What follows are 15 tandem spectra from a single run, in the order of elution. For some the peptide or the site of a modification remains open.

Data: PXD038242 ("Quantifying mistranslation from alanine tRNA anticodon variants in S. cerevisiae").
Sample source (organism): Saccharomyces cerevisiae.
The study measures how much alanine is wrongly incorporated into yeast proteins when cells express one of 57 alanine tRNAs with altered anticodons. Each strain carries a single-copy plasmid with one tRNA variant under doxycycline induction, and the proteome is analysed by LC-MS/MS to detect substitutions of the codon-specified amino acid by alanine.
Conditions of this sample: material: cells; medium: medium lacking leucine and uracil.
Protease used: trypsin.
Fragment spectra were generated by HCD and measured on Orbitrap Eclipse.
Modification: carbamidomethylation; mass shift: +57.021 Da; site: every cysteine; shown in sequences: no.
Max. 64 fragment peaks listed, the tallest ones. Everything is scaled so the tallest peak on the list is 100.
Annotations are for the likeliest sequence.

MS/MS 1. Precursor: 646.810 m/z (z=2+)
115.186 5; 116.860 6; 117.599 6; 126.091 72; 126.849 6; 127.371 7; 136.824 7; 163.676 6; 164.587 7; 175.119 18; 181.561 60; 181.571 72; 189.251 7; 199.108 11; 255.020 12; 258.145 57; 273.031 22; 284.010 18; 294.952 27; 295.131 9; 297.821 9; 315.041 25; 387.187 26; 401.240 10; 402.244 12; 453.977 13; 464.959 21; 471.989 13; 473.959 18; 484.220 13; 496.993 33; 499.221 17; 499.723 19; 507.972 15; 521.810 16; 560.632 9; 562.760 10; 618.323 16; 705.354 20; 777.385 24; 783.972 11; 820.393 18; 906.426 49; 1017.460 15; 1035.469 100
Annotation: 126.091: imm(K(ac)-NH3) | 175.119: y1+ | 258.145: b2+ | 387.187: b3+ | 402.244: y3+ | 618.323: y5+ | 705.354: y6+ | 906.426: y8+ | 1017.460: y9-H2O+ | 1035.469: y9+
Interpretation: SK[Acetyl]ESNSSEGK[Acetyl]R
Match confidence: 0.90
PTMs: acetylation on K2 and acetylation on K10; Molecular formula: C50H85N17O23; Calculated mass: 1291.6004 Da; Bond coverage: 6 of 10; Measured neutral mass: 1291.605 Da; Order not fixed by the main ion series: S1-K2, S4-N5, S7-E8, G9-K10

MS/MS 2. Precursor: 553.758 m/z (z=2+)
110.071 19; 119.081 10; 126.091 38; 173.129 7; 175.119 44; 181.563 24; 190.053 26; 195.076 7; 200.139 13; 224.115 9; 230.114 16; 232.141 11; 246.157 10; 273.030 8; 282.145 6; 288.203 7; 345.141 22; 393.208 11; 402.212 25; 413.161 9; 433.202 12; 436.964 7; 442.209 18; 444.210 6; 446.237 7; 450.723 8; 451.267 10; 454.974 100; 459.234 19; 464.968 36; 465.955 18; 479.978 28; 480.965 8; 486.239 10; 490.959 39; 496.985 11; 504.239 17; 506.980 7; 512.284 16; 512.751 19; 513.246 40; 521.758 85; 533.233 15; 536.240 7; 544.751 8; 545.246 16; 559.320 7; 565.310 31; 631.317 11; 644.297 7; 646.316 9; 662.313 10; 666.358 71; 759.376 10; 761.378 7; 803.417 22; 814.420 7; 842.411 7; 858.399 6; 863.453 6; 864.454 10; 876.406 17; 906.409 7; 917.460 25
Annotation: 110.071: imm(H) | 175.119: y1+ | 190.053: b1+ | 288.203: y2+ | 393.208: y6-H2O++ | 402.212: y6++ | 413.161: a3+ | 450.723: y7-NH3++ | 451.267: y3+ | 459.234: y7++ | 521.758: prec-CH4SO++ | 544.751: prec-H2O++ | 545.246: prec-NH3++ | 565.310: y4+ | 666.358: y5+ | 803.417: y6+ | 917.460: y7+
Interpretation: [Acetyl]-M[Oxidation]NHTNYLR
Match confidence: 0.90
PTMs: acetylation on the N-terminus and oxidation on M1; Molecular formula: C46H71N15O15S; Calculated mass: 1105.4975 Da; Bond coverage: 7 of 7; Measured neutral mass: 1105.501 Da; Order not fixed by the main ion series: none

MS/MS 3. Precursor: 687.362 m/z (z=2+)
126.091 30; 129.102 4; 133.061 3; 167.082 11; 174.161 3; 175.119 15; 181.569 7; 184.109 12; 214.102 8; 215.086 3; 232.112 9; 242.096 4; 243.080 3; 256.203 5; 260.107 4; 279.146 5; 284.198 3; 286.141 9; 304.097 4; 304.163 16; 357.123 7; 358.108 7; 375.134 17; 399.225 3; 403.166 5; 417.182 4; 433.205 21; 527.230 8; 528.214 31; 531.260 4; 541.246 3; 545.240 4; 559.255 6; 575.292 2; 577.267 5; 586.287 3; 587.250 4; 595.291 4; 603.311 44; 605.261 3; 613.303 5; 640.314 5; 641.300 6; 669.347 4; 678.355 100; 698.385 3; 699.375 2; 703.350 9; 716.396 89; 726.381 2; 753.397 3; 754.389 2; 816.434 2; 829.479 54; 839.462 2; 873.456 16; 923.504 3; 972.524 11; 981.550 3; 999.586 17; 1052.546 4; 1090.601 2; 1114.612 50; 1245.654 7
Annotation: 126.091: imm(K(ac)-NH3) | 175.119: y1+ | 232.112: a2+ | 242.096: b2-H2O+ | 243.080: b2-NH3+ | 256.203: int(K[Acetyl]I-CO) | 260.107: b2+ | 284.198: int(K[Acetyl]I) | 286.141: int(DK[Acetyl]) | 304.163: y2+ | 357.123: b3-H2O+ | 358.108: b3-NH3+ | 375.134: b3+ | 399.225: int(DK[Acetyl]I) | 417.182: int(MDK[Acetyl]) | 433.205: y3+ | 527.230: b4-H2O+ | 528.214: b4-NH3+ | 545.240: b4+ | 586.287: y4-NH3+ | 603.311: y4+ | 640.314: b5-H2O+ | 641.300: b5-NH3+ | 678.355: prec-H2O++ | 698.385: y5-H2O+ | 699.375: y5-NH3+ | 716.396: y5+ | 753.397: b6-H2O+ | 754.389: b6-NH3+ | 829.479: y6+ | 923.504: b7-H2O+ | 999.586: y7+ | 1052.546: b8-H2O+ | 1114.612: y8+ | 1245.654: y9+
Interpretation: QMDK[Acetyl]ILK[Acetyl]EER
Match confidence: 0.90
PTMs: acetylation on K4 and acetylation on K7; Molecular formula: C58H100N16O20S; Calculated mass: 1372.7021 Da; Bond coverage: 9 of 9; Measured neutral mass: 1372.709 Da; Order not fixed by the main ion series: none

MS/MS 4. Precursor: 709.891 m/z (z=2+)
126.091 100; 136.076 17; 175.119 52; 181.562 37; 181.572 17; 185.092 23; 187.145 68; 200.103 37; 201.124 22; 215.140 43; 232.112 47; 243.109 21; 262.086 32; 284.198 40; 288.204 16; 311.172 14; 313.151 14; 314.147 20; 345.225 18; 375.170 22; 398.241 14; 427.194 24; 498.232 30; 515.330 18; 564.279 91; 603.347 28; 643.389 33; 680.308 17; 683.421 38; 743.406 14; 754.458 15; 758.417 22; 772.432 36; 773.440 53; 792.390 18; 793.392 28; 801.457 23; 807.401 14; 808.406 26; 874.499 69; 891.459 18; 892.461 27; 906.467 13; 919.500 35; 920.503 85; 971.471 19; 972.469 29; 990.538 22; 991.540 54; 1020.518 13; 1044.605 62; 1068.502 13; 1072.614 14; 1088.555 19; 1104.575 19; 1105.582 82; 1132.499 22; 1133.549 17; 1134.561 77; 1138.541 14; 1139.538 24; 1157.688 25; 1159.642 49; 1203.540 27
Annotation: 126.091: imm(K(ac)-NH3) | 175.119: y1+ | 262.086: b2+ | 288.204: y2+ | 311.172: b3-CH4SO+ | 375.170: b3+ | 603.347: y5+ | 874.499: y7+ | 1044.605: y8+ | 1157.688: y9+
Interpretation: M[Oxidation]NLK[Acetyl]TK[Acetyl]SVELR
Match confidence: 0.90
PTMs: oxidation on M1, acetylation on K4 and acetylation on K6; Molecular formula: C60H107N17O20S; Calculated mass: 1417.7599 Da; Bond coverage: 6 of 10; Measured neutral mass: 1417.767 Da; Order not fixed by the main ion series: M1-N2, T5-K6, S7-E9

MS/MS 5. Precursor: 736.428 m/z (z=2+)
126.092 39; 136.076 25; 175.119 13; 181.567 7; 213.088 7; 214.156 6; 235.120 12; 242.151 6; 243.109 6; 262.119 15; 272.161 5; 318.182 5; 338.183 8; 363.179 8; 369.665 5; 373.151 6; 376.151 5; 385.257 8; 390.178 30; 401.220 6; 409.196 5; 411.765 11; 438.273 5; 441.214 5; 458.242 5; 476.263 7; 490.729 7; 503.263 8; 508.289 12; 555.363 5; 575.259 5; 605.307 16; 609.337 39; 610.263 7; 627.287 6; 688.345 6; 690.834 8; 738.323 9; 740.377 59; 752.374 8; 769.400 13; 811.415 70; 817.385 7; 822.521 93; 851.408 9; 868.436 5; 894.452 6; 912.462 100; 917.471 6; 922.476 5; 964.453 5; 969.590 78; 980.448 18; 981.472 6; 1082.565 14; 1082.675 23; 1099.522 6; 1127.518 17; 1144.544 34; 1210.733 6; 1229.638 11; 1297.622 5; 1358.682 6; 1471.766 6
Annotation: 126.092: imm(K(ac)-NH3) | 175.119: y1+ | 262.119: b2+ | 373.151: b3-NH3+ | 385.257: y3+ | 390.178: b3+ | 411.765: y6++ | 438.273: int(PK[Acetyl]K[Acetyl]) | 503.263: b4+ | 555.363: y4+ | 822.521: y6+ | 969.590: y7+ | 1082.675: y8+ | 1210.733: y9+
Interpretation: FNQIFPK[Acetyl]K[Acetyl]PLR
Match confidence: 0.90
PTMs: acetylation on K7 and acetylation on K8; Molecular formula: C71H110N18O16; Calculated mass: 1470.8347 Da; Bond coverage: 7 of 10; Measured neutral mass: 1470.841 Da; Order not fixed by the main ion series: F1-N2, P6-K7, P9-L10

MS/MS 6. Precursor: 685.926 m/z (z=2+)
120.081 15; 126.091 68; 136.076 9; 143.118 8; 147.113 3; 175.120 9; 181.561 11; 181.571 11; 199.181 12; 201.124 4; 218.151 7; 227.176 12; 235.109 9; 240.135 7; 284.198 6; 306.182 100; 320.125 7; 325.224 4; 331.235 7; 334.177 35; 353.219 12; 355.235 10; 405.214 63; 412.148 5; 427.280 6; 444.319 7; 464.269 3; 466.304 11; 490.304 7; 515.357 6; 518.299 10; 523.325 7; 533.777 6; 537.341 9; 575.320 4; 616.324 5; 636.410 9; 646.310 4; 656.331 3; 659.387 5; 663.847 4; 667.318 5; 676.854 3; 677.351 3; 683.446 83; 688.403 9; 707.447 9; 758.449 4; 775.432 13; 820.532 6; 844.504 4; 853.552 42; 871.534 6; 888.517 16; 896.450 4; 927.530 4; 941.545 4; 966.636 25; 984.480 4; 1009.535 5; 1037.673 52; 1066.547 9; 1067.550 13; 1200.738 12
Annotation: 126.091: imm(K(ac)-NH3) | 136.076: imm(Y) | 143.118: a1+ | 147.113: y1+ | 199.181: int(LL-CO) | 201.124: y2-NH3+ | 218.151: y2+ | 227.176: int(LL) | 235.109: int(YA) | 240.135: int(PAA) | 284.198: int(IK[Acetyl]) | 306.182: a2+ | 331.235: y3+ | 334.177: b2+ | 353.219: int(PAAL) | 355.235: int(AIK[Acetyl]) | 405.214: b3+ | 427.280: y8++ | 444.319: y4+ | 464.269: b8++ | 466.304: int(PAALL) | 490.304: a4+ | 515.357: y5+ | 518.299: b4+ | 537.341: int(PAALLA) | 683.446: y7+ | 688.403: b5+ | 853.552: y8+ | 927.530: b8+ | 966.636: y9+ | 1037.673: y10+ | 1200.738: y11+
Interpretation: K[Acetyl]YAIK[Acetyl]PAALLAK
Match confidence: 0.90
PTMs: acetylation on K1 and acetylation on K5; Molecular formula: C66H111N15O16; Calculated mass: 1369.8333 Da; Bond coverage: 10 of 11; Measured neutral mass: 1369.837 Da; Order not fixed by the main ion series: P6-A7

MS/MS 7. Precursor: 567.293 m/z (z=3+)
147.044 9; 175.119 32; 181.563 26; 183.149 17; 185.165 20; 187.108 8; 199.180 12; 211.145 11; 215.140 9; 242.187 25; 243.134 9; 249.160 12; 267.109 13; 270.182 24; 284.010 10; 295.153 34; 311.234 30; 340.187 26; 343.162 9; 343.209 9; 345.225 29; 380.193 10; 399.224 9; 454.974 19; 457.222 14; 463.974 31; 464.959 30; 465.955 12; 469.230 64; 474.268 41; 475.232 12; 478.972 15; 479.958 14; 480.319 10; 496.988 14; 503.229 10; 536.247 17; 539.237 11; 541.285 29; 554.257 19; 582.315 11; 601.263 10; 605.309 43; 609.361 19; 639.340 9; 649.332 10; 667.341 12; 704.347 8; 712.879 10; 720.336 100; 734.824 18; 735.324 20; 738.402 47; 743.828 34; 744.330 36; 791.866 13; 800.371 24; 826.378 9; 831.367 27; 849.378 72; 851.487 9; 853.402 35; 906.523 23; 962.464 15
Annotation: 175.119: y1+ | 242.187: a2+ | 270.182: b2+ | 340.187: int(PLE) | 345.225: y2+ | 469.230: int(PLEE) | 474.268: y3+ | 480.319: b4+ | 582.315: int(PLEEL) | 605.309: y4+ | 609.361: b5+ | 720.336: y5+ | 738.402: b6+ | 831.367: y6-H2O+ | 849.378: y6+ | 851.487: b7+ | 962.464: y7+
Interpretation: K[Acetyl]VPLEELEDMEK[Acetyl]R
Match confidence: 0.90
PTMs: acetylation on K1 and acetylation on K12; Molecular formula: C73H122N18O26S; Calculated mass: 1698.8498 Da; Bond coverage: 10 of 12; Measured neutral mass: 1698.857 Da; Order not fixed by the main ion series: K1-V2, P3-L4

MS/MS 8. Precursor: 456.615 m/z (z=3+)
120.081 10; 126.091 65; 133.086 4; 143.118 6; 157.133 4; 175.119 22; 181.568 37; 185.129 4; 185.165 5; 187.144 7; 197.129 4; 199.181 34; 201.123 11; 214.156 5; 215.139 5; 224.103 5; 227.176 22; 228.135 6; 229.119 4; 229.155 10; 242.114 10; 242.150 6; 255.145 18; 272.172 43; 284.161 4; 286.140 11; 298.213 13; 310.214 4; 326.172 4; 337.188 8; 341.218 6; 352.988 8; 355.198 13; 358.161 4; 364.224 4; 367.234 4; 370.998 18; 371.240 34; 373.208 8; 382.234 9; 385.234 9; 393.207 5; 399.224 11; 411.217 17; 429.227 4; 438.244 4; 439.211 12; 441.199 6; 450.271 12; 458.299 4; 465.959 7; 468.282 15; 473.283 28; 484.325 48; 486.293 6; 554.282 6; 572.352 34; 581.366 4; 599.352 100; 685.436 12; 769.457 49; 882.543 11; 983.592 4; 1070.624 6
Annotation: 126.091: imm(K(ac)-NH3) | 143.118: imm(K(ac)) | 157.133: int(LA-CO) | 175.119: y1+ | 185.129: int(LA) | 187.144: int(TI-CO) | 197.129: int(VP) | 199.181: a2+ | 201.123: int(DI-CO) | 215.139: int(TI) | 227.176: b2+ | 229.119: int(DI) | 255.145: y2-NH3+ | 272.172: y2+ | 286.140: int(K[Acetyl]D) | 298.213: b3+ | 310.214: int(IVP) | 367.234: b4-H2O+ | 371.240: y3+ | 373.208: int(LAST) | 385.234: y6++ | 399.224: int(IK[Acetyl]D) | 458.299: a5+ | 468.282: b5-H2O+ | 484.325: y4+ | 486.293: b5+ | 581.366: b6-H2O+ | 599.352: y5+ | 769.457: y6+ | 882.543: y7+ | 983.592: y8+ | 1070.624: y9+
Interpretation: ILASTIK[Acetyl]DIVPR
Match confidence: 0.99
PTMs: acetylation on K7; Molecular formula: C62H110N16O18; Calculated mass: 1366.8184 Da; Bond coverage: 10 of 11; Measured neutral mass: 1366.823 Da; Cleavage: one end was not made by the enzyme; Order not fixed by the main ion series: none

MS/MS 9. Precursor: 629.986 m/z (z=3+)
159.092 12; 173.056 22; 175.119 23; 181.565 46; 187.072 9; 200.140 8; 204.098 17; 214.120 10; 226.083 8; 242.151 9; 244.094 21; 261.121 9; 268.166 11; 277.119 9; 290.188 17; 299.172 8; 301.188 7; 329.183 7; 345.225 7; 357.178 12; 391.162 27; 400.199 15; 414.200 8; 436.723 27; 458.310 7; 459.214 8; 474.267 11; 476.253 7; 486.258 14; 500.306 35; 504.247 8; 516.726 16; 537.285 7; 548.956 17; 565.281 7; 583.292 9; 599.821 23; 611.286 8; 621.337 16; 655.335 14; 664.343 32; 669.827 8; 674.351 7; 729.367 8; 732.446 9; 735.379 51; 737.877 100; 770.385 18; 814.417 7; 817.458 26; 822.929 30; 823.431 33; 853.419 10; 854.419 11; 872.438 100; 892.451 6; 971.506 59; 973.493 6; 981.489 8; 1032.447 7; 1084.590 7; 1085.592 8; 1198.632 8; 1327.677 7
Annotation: 173.056: b2+ | 175.119: y1+ | 226.083: b3-H2O+ | 242.151: int(AK[Acetyl]) | 244.094: b3+ | 277.119: int(FE) | 299.172: int(GAK[Acetyl]) | 357.178: int(ENI) | 391.162: int(FEN) | 414.200: b4+ | 436.723: y6++ | 474.267: y3+ | 486.258: y7++ | 504.247: int(FENI) | 548.956: y12+++ | 599.821: y9++ | 621.337: y4+ | 655.335: y10-H2O++ | 664.343: y10++ | 729.367: y11-NH3++ | 735.379: y5+ | 737.877: y11++ | 814.417: y12-NH3++ | 822.929: y12++ | 823.431: y12++ isotope | 872.438: y6+ | 971.506: y7+ | 1084.590: y8+ | 1085.592: y8+ isotope | 1198.632: y9+ | 1327.677: y10+
Interpretation: DGAK[Acetyl]FENIVHNFK[Acetyl]ER
Match confidence: 0.90
PTMs: acetylation on K4 and acetylation on K13; Molecular formula: C84H126N24O26; Calculated mass: 1886.9275 Da; Bond coverage: 12 of 14; Measured neutral mass: 1886.936 Da; Order not fixed by the main ion series: D1-G2, K13-E14

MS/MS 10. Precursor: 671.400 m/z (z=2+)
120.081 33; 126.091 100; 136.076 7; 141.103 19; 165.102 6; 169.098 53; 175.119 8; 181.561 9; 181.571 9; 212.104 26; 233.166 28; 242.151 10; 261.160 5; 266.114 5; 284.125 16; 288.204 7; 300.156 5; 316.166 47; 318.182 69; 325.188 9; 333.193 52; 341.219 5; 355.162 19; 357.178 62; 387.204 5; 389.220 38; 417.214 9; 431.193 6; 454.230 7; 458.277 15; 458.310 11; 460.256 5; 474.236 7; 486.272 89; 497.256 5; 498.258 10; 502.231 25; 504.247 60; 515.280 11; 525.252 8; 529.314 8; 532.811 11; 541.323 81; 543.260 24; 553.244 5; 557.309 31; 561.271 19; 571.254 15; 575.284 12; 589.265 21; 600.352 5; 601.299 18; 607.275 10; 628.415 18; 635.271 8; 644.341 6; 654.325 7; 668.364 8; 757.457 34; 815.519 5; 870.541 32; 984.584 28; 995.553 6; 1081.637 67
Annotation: 120.081: imm(F) | 126.091: imm(K(ac)-NH3) | 175.119: y1+ | 233.166: a2+ | 261.160: b2+ | 288.204: y2+ | 325.188: int(IPN) | 341.219: int(K[Acetyl]AV) | 357.178: int(NIE) | 454.230: int(PNIE) | 458.310: y4+ | 532.811: y9-NH3++ | 541.323: y9++ | 628.415: y5+ | 757.457: y6+ | 870.541: y7+ | 984.584: y8+ | 1081.637: y9+
Interpretation: FIPNIEK[Acetyl]AVLR
Match confidence: 0.99
PTMs: acetylation on K7; Molecular formula: C63H104N16O16; Calculated mass: 1340.7816 Da; Bond coverage: 8 of 10; Measured neutral mass: 1340.785 Da; Cleavage: one end was not made by the enzyme; Order not fixed by the main ion series: F1-I2, A8-V9

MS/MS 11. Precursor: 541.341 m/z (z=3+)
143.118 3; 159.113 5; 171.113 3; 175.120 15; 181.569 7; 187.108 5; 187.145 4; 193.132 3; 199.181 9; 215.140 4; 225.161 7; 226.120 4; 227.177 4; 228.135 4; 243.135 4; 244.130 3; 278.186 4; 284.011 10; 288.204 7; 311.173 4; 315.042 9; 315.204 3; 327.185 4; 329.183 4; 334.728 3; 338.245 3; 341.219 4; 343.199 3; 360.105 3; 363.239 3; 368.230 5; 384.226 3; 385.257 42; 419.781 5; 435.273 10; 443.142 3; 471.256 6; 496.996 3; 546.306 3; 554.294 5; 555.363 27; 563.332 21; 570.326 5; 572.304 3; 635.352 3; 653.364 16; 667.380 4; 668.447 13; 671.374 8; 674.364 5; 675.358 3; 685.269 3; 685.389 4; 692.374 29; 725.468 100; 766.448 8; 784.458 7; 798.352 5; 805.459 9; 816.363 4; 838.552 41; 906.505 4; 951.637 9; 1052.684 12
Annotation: 143.118: imm(K(ac)) | 159.113: a2+ | 171.113: int(LG) | 175.120: y1+ | 187.108: b2+ | 187.145: int(TL-CO) | 193.132: y3++ | 199.181: int(LL-CO) | 215.140: int(TL) | 226.120: b3-H2O+ | 227.177: int(LL) | 228.135: int(GK[Acetyl]) | 244.130: b3+ | 278.186: y4++ | 288.204: y2+ | 311.173: int(GK[Acetyl]T-H2O) | 315.204: a4+ | 327.185: b7-H2O++ | 329.183: int(GK[Acetyl]T) | 334.728: y5++ | 341.219: int(GLK[Acetyl]) | 343.199: b4+ | 363.239: y6++ | 368.230: y3-NH3+ | 384.226: int(GVGK[Acetyl]) | 385.257: y3+ | 419.781: y7++ | 555.363: y4+ | 570.326: b6+ | 653.364: b7-H2O+ | 668.447: y5+ | 671.374: b7+ | 725.468: y6+ | 766.448: b8-H2O+ | 784.458: b8+ | 838.552: y7+ | 951.637: y8+ | 1052.684: y9+
Interpretation: VSGVGK[Acetyl]TLLGLK[Acetyl]PLR
Match confidence: 0.90
PTMs: acetylation on K6 and acetylation on K12; Molecular formula: C74H132N20O20; Calculated mass: 1620.9927 Da; Bond coverage: 12 of 14; Measured neutral mass: 1621.001 Da; Order not fixed by the main ion series: V1-S2, G5-K6

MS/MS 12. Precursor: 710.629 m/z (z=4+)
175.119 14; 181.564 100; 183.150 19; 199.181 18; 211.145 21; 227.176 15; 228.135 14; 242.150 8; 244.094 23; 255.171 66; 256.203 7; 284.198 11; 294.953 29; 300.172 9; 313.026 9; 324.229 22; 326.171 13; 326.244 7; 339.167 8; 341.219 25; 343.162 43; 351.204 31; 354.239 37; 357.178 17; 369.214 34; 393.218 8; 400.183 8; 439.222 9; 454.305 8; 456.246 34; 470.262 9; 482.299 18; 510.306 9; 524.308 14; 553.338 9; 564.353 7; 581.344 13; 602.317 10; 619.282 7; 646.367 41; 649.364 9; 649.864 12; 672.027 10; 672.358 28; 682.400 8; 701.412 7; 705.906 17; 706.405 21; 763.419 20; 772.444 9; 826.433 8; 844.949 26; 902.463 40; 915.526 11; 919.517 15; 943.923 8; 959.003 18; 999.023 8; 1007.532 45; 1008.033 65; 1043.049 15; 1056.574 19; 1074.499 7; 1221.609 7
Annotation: 175.119: y1+ | 199.181: a2+ | 227.176: b2+ | 326.171: int(PLD) | 339.167: int(LEN-H2O) | 357.178: int(LEN) | 400.183: int(NDK[Acetyl]) | 470.262: b4+ | 564.353: y4+ | 649.364: y10++ | 649.864: y10++ isotope | 672.027: y16+++ | 701.412: y5+ | 705.906: y11++ | 706.405: y11++ isotope | 763.419: y12++ | 772.444: y6+ | 826.433: b7+ | 844.949: y13++ | 902.463: y14++ | 919.517: y7+ | 959.003: y15++ | 999.023: y16-NH3++ | 1007.532: y16++ | 1008.033: y16++ isotope | 1043.049: y17++ | 1056.574: y8+
Interpretation: LLENDK[Acetyl]APLDYDLAK[Acetyl]HFAHLYIR
Match confidence: 0.90
PTMs: acetylation on K6 and acetylation on K15; Molecular formula: C132H199N33O37; Calculated mass: 2838.4705 Da; Bond coverage: 16 of 22; Measured neutral mass: 2838.487 Da; Order not fixed by the main ion series: E3-N4, D5-K6, A14-K15, L20-I22

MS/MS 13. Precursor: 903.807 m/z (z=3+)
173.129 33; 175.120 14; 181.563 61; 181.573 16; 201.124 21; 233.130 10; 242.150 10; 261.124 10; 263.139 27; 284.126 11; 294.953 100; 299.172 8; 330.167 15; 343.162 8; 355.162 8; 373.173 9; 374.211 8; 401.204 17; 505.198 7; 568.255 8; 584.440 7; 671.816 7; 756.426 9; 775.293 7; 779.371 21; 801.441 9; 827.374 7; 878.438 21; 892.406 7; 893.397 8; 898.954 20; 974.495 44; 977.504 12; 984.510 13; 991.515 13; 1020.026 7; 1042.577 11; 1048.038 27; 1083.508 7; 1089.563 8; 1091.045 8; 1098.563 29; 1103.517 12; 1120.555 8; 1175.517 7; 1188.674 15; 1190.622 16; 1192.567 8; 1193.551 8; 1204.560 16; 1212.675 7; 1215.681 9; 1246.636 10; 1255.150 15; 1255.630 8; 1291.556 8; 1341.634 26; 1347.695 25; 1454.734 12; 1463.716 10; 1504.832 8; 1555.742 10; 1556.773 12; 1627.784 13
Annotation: 173.129: a2+ | 175.120: y1+ | 201.124: b2+ | 299.172: int(GAK[Acetyl]) | 330.167: b3+ | 401.204: b4+ | 568.255: y4+ | 827.374: y7+ | 898.954: y15++ | 1048.038: y18++ | 1089.563: y19-H2O++ | 1098.563: y19++ | 1103.517: y9+ | 1190.622: y21++ | 1204.560: y10+ | 1246.636: y22-NH3++ | 1255.150: y22++ | 1341.634: y11+ | 1555.742: y13+
Interpretation: TVEALTGAK[Acetyl]K[Acetyl]ATIHTYLATSDMFR
Match confidence: 0.85
Alternative assignments: something unlisted [0.15]
PTMs: acetylation on K9 and acetylation on K10; Molecular formula: C120H193N31O38S; Calculated mass: 2708.3844 Da; Bond coverage: 13 of 23; Measured neutral mass: 2708.399 Da; Order not fixed by the main ion series: T1-V2, G7-K9, K10-A11, T12-I13, Y16-L17, A18-S20, D21-F23

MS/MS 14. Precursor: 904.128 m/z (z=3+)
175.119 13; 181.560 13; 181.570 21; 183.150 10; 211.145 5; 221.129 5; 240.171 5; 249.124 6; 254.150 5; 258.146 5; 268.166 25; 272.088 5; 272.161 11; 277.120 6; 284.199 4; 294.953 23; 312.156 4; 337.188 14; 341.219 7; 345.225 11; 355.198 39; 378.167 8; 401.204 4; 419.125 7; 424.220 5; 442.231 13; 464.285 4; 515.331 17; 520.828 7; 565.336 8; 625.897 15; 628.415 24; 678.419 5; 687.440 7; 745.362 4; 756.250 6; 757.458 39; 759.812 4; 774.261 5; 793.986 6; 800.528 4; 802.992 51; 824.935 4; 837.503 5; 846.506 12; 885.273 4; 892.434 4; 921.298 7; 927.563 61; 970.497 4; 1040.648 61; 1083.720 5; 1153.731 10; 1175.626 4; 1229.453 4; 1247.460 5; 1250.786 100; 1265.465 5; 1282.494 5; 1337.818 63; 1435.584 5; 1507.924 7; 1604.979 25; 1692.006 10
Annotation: 175.119: y1+ | 254.150: b2-H2O+ | 272.161: b2+ | 401.204: b3+ | 824.935: y13++ | 970.497: y15++ | 1175.626: y9+
Interpretation: TK[Acetyl]EQELYQTMAK[Acetyl]LQHVNFVYR
Match confidence: 0.40
Alternative assignments: something unlisted [0.60]
Measured neutral mass: 2709.362 Da

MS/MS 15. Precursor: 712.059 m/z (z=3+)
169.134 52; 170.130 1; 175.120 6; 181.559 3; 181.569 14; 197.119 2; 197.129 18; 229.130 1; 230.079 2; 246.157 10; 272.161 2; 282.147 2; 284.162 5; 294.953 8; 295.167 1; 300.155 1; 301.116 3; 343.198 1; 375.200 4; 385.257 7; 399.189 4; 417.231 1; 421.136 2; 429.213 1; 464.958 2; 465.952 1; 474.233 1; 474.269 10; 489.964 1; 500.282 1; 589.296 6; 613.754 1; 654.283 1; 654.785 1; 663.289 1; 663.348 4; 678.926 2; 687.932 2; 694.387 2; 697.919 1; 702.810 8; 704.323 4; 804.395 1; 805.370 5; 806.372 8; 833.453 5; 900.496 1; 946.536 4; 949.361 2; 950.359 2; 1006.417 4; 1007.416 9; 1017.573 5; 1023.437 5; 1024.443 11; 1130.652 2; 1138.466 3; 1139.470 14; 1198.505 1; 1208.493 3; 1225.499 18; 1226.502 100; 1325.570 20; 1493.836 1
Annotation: 175.120: y1+ | 230.079: b2+ | 301.116: b3+ | 385.257: y3+ | 417.231: y6++ | 500.282: y4+ | 663.348: y5+ | 804.395: b7+ | 833.453: y6+ | 946.536: y7+ | 1017.573: y8+ | 1130.652: y9+ | 1493.836: y12+
Interpretation: DNAVK[Acetyl]AYSLLAIK[Acetyl]YDPIR
Match confidence: 0.40
Alternative assignments: something unlisted [0.60]
Measured neutral mass: 2133.155 Da